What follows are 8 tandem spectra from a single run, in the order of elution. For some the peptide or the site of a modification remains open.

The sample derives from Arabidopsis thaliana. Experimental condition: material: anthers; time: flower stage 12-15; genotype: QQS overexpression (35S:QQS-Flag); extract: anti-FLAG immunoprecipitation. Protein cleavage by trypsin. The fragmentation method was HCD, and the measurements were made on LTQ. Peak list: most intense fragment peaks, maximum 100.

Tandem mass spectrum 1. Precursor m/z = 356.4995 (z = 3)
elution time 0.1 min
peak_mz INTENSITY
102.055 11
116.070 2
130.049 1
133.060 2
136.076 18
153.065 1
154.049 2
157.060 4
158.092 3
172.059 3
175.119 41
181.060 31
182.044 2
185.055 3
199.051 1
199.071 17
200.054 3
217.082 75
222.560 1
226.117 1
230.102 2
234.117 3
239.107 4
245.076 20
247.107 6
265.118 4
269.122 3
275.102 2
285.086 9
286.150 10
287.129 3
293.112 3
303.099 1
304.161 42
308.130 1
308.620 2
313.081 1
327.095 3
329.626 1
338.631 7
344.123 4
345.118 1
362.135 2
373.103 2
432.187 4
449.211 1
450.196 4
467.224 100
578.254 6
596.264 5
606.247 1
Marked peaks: none
Rank 1: none found

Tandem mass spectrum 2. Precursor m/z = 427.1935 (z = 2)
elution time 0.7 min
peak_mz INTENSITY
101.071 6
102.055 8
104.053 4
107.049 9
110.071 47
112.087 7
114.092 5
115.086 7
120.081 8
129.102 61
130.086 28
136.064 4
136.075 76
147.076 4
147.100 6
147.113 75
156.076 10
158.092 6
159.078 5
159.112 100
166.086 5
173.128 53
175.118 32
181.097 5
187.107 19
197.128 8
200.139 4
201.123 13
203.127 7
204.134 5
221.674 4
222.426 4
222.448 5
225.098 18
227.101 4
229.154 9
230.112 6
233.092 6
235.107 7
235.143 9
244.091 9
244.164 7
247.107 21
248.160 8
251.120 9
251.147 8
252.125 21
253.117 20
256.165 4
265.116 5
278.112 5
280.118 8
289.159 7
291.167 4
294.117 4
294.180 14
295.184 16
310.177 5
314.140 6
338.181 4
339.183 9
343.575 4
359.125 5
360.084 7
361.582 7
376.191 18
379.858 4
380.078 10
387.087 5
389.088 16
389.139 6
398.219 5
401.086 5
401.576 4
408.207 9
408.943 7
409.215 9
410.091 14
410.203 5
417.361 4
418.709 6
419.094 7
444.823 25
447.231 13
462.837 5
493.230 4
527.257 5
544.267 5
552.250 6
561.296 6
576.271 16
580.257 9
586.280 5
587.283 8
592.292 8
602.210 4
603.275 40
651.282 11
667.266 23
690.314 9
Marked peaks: none
Rank 1: none found

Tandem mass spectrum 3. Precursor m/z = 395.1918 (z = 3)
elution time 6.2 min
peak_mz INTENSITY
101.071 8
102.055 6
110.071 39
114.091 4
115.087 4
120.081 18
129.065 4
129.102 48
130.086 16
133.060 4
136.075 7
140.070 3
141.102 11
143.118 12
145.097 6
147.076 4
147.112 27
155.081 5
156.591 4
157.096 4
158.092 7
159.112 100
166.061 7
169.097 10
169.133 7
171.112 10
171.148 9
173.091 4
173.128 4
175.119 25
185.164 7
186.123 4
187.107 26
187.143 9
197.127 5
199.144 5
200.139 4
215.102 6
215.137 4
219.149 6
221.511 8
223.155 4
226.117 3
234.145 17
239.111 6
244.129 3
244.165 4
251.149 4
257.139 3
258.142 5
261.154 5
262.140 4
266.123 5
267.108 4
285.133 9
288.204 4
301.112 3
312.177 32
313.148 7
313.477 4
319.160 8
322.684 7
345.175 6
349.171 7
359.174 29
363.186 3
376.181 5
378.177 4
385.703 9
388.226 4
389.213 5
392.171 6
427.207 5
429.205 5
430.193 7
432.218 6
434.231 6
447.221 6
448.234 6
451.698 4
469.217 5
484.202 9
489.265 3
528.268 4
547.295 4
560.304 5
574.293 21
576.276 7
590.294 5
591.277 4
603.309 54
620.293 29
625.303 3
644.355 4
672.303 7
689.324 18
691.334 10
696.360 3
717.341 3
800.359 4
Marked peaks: 175.12: y1 +R, 312.18: y2 +H, 156.59: y2²⁺, 427.21: y3 +D, 672.30: y6 +GST, 800.36: y7 +Q, 469.22: y8²⁺ +H, 313.15: y8³⁺, 158.09: y1-NH3, 392.17: y7-NH3²⁺, 219.15: a2, 101.07: imm. Q, 110.07: imm. H, 120.08: imm. F
Rank 1: VFHQGSTDHR [leaning, 75%] / something unlisted [doubtful, 25%]

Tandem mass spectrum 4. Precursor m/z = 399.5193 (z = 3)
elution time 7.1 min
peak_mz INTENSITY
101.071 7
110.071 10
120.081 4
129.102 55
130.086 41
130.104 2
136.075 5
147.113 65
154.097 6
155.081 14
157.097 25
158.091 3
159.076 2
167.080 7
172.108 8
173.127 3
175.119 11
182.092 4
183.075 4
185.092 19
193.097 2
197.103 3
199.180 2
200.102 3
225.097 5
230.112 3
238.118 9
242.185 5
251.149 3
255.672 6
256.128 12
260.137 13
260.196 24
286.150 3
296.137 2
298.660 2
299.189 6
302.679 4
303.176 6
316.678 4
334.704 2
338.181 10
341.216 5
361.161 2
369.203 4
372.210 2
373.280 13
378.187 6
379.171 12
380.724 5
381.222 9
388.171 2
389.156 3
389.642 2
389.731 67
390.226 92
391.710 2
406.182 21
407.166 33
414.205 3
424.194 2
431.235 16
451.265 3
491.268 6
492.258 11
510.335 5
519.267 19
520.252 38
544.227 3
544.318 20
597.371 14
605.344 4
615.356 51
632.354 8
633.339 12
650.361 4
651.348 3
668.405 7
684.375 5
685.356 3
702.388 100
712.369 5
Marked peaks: none
Rank 1: none found
Seems to contain ions of: QASHLLK [z=2] - 147.11: y1, 200.10: b2, 260.20: y2, 373.28: y3, 424.19: b4, 597.37: y5, 650.36: b6, 668.41: y6

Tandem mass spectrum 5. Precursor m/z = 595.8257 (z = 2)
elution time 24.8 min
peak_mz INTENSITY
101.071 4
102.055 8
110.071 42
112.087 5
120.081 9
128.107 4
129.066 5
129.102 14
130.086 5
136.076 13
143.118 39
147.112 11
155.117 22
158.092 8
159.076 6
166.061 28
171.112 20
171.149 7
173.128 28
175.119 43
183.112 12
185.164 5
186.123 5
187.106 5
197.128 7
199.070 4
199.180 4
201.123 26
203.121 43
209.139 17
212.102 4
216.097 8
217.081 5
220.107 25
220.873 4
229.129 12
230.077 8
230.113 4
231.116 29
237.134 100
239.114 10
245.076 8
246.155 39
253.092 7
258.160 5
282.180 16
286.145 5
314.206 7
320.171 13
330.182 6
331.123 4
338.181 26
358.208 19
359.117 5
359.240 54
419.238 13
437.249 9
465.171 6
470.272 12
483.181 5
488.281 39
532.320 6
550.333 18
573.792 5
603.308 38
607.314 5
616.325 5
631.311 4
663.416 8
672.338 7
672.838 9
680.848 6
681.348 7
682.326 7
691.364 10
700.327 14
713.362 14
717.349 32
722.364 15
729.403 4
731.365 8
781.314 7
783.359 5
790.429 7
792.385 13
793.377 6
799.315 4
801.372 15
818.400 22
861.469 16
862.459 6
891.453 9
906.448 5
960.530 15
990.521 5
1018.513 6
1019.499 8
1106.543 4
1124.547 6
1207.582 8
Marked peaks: 147.11: y1 +K, 358.21: y3 +PN, 792.39: y7, 891.45: y8 +V, 990.52: y9 +V, 201.12: b2 +VT, 129.10: y1-H2O, 130.09: y1-NH3, 717.35: y6-H2O, 183.11: b2-H2O, 282.18: b3-H2O, 173.13: a2, 136.08: imm. Y
Rank 1: VTVVGYVDPNK [leaning, 80%] / VMVAVNESTLK [doubtful, 5%] / something unlisted [doubtful, 15%]
Different peptides fit this precursor.
Likely interfering peptide: VHTVLISTQHDETVTNDEIAR [z=4] - 175.12: y1, 237.13: b2, 246.16: y2, 338.18: b3, 359.24: y3, 437.25: b4, 488.28: y4, 550.33: b5, 603.31: y5, 663.42: b6, 818.40: y7, 1018.51: y9

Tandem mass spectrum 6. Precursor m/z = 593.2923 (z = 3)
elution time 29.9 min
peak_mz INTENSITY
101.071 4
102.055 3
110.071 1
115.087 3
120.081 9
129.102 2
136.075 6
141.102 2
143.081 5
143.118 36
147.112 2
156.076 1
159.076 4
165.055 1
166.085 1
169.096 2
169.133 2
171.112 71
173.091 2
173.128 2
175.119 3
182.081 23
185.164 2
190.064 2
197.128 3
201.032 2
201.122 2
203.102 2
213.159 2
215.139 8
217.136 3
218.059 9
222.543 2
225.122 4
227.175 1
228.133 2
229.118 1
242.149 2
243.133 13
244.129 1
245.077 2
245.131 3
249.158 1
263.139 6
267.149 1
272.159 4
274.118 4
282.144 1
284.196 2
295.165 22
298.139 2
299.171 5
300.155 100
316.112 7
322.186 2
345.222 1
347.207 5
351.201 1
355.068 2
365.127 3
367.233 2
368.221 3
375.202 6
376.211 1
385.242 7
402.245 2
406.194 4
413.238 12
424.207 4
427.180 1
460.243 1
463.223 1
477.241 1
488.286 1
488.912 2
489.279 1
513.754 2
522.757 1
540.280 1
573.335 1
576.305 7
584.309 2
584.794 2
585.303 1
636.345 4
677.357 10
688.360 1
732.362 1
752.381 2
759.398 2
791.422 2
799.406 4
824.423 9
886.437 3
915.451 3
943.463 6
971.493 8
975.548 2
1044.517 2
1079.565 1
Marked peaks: none
Rank 1: unknown

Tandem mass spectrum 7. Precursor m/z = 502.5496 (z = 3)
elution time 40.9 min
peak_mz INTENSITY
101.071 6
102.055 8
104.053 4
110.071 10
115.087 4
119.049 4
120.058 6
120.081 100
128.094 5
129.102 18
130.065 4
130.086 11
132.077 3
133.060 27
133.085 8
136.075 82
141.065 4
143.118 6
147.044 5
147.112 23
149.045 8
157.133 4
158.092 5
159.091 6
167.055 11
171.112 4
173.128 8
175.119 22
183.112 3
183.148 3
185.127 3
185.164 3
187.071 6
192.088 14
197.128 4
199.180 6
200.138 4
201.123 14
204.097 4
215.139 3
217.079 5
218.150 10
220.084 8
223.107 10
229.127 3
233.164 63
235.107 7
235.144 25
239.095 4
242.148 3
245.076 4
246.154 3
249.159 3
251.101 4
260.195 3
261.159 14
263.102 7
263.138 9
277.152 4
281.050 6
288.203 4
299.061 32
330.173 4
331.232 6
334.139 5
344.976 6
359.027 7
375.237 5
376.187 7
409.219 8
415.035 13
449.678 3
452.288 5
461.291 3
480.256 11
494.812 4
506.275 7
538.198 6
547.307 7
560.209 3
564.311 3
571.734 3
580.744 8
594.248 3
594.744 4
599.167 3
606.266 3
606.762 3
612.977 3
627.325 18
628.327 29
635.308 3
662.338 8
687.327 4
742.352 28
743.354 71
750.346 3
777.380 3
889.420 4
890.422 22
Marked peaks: none
Rank 1: unassigned

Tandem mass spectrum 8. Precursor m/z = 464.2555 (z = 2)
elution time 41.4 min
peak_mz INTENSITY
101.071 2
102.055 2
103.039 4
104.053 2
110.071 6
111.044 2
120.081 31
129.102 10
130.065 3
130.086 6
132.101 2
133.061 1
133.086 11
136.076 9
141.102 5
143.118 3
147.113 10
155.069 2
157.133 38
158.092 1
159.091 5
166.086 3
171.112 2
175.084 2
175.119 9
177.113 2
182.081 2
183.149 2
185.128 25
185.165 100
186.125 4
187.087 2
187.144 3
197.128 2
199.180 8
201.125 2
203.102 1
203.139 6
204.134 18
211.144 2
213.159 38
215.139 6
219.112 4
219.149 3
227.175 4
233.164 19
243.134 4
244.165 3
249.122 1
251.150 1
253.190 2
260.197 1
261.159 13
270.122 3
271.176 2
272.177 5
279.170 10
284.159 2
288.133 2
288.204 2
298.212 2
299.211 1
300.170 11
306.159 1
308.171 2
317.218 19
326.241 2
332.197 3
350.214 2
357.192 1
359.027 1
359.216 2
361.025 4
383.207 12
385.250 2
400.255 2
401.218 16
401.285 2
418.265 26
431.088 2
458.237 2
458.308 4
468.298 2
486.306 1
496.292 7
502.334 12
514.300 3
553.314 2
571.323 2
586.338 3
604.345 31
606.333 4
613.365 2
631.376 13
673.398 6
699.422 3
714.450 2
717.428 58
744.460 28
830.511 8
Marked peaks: 175.12: y1 +R, 288.20: y2 +L, 385.25: y3 +P, 514.30: y4 +E, 571.32: y5 +G, 699.42: y6 +K, 350.21: y6²⁺, 357.19: b3 +NNK, 158.09: y1-NH3, 271.18: y2-NH3, 496.29: y4-H2O, 553.31: y5-H2O, 102.06: imm. E
Rank 1: NNKGEPLR [leaning, 80%] / something unlisted [doubtful, 20%]